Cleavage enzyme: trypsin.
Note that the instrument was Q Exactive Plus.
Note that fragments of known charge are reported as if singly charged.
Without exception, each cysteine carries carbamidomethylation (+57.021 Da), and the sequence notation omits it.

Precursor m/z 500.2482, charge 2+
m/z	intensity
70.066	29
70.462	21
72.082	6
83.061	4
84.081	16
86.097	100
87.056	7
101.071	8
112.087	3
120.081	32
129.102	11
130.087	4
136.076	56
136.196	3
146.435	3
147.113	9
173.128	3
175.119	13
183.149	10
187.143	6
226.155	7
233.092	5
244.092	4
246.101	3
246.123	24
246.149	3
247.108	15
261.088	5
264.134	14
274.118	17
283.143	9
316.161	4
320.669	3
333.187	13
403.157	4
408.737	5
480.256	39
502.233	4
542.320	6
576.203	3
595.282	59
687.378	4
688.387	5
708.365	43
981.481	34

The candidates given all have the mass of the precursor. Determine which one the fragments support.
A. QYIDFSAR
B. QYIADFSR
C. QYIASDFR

Best fit: A
Matching the b and y ions to the spectrum gives 5 for A, 3 for B and 3 for C.

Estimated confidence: very high, 99%
Peak assignments:
m/z 86.10: immonium L/I
m/z 595.28: y5
m/z 136.08: immonium Y
m/z 708.37: y6
m/z 480.26: y4
m/z 120.08: immonium F
m/z 274.12: b2-H2O
m/z 264.13: a2
m/z 175.12: y1
m/z 333.19: y3
m/z 101.07: a1
m/z 316.16: y3-NH3
m/z 502.23: b4-H2O
m/z 112.09: immonium R-NH3